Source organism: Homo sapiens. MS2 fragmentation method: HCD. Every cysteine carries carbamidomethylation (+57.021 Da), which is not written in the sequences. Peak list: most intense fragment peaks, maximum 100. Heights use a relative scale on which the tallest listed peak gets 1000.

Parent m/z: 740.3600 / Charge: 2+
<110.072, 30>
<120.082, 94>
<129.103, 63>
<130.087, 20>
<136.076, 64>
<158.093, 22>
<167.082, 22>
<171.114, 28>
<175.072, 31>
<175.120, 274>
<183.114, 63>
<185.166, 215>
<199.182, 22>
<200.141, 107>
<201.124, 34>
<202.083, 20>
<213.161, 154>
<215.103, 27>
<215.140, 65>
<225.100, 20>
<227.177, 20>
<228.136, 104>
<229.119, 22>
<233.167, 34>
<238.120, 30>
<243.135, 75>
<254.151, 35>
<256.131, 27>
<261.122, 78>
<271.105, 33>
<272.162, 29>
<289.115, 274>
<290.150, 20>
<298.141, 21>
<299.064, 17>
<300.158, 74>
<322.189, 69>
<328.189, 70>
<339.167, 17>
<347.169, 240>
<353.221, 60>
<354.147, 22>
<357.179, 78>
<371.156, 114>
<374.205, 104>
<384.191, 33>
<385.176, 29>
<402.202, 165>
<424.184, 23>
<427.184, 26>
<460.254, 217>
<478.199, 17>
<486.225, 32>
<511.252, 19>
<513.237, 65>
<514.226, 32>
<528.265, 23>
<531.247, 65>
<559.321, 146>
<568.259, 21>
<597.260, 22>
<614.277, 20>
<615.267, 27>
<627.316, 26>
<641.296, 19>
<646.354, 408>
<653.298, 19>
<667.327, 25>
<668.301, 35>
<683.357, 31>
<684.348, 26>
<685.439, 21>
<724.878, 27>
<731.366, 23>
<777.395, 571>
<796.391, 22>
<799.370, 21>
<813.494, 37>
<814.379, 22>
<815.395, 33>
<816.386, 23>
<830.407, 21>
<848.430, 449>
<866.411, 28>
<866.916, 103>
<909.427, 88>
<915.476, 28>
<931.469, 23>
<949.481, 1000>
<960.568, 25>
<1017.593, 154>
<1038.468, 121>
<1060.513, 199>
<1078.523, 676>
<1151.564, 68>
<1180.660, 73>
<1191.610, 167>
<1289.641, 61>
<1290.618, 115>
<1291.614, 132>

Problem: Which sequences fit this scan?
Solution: SSNLETAMSVIGDR, firm

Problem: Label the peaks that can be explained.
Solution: 949.48 -> y9 | 1078.52 -> y10 | 777.40 -> y7 | 848.43 -> y8 | 646.35 -> y6 | 175.12 -> y1 | 289.12 -> b3 | 347.17 -> y3 | 460.25 -> y4 | 185.17 -> internal VI-28 | 1060.51 -> y10-18 | 1191.61 -> y11 | 402.20 -> b4 | 213.16 -> internal VI | 559.32 -> y5 | 200.14 -> internal NL-28 | 374.21 -> a4 | 228.14 -> internal NL | 357.18 -> internal NLE | 261.12 -> a3 | 243.14 -> internal LE | 531.25 -> b5 | 215.14 -> internal LE-28 | 513.24 -> b5-18 | 271.11 -> b3-18 | 384.19 -> b4-18 | 175.07 -> b2 | 385.18 -> b4-17 | 171.11 -> internal IG | 615.27 -> b6-17 | 931.47 -> y9-18 | 158.09 -> y1-17 | 290.15 -> y2 | 614.28 -> b6-18 | 202.08 -> internal SN | 339.17 -> internal NLE-18

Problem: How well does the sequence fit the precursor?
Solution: The computed m/z is 740.3590; the error is therefore +1.3 ppm.